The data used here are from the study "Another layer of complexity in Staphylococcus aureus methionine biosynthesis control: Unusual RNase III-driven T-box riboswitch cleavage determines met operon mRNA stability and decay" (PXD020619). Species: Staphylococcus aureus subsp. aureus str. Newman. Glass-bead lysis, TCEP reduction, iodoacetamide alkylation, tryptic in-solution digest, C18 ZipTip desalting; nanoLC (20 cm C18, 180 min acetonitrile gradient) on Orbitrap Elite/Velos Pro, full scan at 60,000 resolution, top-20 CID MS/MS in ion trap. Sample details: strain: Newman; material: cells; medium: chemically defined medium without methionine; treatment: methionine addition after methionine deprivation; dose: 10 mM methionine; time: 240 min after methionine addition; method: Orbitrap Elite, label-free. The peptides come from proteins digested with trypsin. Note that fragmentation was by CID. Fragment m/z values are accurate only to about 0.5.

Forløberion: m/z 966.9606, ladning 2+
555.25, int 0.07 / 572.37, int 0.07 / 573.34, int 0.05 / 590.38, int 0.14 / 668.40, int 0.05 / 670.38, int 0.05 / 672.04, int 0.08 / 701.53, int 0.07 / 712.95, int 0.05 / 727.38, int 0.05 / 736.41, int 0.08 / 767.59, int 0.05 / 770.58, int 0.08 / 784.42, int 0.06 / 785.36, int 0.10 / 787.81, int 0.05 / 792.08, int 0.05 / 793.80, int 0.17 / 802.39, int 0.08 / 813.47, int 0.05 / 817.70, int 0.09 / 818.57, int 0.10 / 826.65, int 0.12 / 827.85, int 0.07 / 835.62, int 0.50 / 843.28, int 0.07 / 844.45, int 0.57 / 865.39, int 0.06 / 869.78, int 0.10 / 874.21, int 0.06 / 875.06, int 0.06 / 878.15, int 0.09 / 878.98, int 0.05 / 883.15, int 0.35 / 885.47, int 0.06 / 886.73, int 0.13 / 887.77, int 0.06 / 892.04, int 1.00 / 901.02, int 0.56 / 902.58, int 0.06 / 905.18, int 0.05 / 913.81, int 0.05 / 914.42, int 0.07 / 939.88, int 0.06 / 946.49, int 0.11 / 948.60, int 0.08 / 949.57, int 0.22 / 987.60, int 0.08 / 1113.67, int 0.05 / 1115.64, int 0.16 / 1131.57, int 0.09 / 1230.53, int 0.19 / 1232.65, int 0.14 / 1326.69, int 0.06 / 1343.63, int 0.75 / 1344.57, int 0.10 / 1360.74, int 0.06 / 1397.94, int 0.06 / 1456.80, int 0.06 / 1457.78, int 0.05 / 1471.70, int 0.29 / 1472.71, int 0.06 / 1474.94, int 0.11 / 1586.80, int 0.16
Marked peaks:
- 555.25: b5-H2O
- 572.37: y5-H2O
- 590.38: y5
- 701.53: b6
- 736.41: b12²⁺
- 784.42: b7-H2O
- 785.36: b7-NH3
- 802.39: b7
- 818.57: y7
- 835.62: b14-H2O²⁺
- 844.45: b14²⁺
- 892.04: b15-H2O²⁺
- 901.02: b15²⁺
- 946.49: y8
- 987.60: b8
- 1113.67: y9-H2O
- 1115.64: b9
- 1131.57: y9
- 1230.53: b10
- 1232.65: y10
- 1326.69: b11-NH3
- 1343.63: b11
- 1344.57: b11+i
- 1360.74: y11
- 1456.80: y12-H2O
- 1471.70: b12
- 1472.71: b12+i
- 1474.94: y12
- 1586.80: b13
Suggested sequence: TEDINQTK[+57.0215]QDIQDTLN [highly likely, 90%]
Theoretical neutral mass: 1931.9072 Da
Share of listed intensity explained: 67%
Cleavages seen: 12 of 15
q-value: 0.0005
Residues the ladder does not order: T1-I4